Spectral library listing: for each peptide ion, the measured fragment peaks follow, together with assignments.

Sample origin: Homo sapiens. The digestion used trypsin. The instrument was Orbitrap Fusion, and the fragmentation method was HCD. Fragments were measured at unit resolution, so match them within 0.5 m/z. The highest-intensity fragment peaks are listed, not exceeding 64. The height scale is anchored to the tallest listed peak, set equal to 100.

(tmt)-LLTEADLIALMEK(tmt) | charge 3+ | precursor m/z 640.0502
185.0; 6%
230.2; 9%
330.3; 6%
343.5; 7% = b1
355.2; 4%
358.3; 5% = y1-H2O
376.3; 29% = y1
379.3; 7%
385.1; 5%
394.0; 5%
396.9; 4%
398.1; 4%
412.3; 8%
420.1; 4%
430.2; 7%
436.6; 4%
437.3; 4%
453.7; 5%
456.4; 9% = b2
472.2; 4%
479.0; 4%
482.6; 8%
487.4; 5% = y2-H2O
489.5; 5%
490.4; 4%
493.3; 11% = b7^2
505.4; 50% = y2
506.4; 4% = y2 M+1
508.1; 4%
511.7; 4%
517.1; 4%
523.6; 5%
529.3; 4%
532.5; 4%
535.1; 5%
544.3; 5%
550.1; 9% = b8^2
557.5; 6% = b3
560.0; 4%
576.4; 5%
581.8; 5%
585.9; 6%
602.5; 5%
622.1; 6%
636.4; 59% = y3
637.3; 9% = y3 M+1
676.5; 6%
686.6; 16% = b4
738.5; 6%
739.4; 4%
749.6; 19% = y4
757.7; 5% = b5
762.3; 4%
820.5; 20% = y5
821.5; 8% = y5 M+1
871.7; 7%
872.6; 100% = b6
873.6; 23% = b6 M+1
938.6; 4%
957.7; 4%
985.8; 53% = b7
986.7; 12% = b7 M+1
1098.9; 10% = b8
1169.8; 9% = b9
Posterior probability: 99%

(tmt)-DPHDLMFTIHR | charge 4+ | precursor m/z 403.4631
155.1; 5%
156.3; 7%
157.1; 4%
158.1; 4%
166.1; 5%
173.1; 3%
175.1; 35% = y1
176.1; 7%
187.3; 5%
201.1; 8%
207.2; 6%
217.2; 3%
229.2; 5%
230.2; 13%
234.2; 4%
235.2; 19%
248.2; 5%
251.1; 5%
252.2; 7%
253.2; 11%
273.2; 29%
274.2; 6%
276.3; 13%
277.1; 4%
278.2; 4%
281.3; 3%
290.4; 11% = b3^2
294.2; 4% = y2-H2O
295.2; 12% = y2-NH3
312.2; 38% = y2
313.2; 6%
315.3; 3%
332.2; 4%
338.4; 4%
344.4; 6%
345.3; 100% = b1
346.2; 16%
347.7; 51% = b4^2
348.3; 22%
350.2; 17%
351.2; 8%
366.3; 6%
368.1; 4%
376.3; 7%
386.0; 8%
390.4; 14%
394.3; 10%
395.3; 4%
425.3; 20% = y3
426.3; 5% = y3 M+1
434.3; 4%
435.3; 5%
442.4; 7% = b2
450.3; 5%
463.3; 11%
464.3; 3%
509.4; 3% = y4-NH3
526.4; 19% = y4
527.5; 8% = y4 M+1
594.4; 6%
673.5; 12% = y5
674.5; 5% = y5 M+1
694.5; 5% = b4
804.6; 5% = y6
Posterior probability: 99%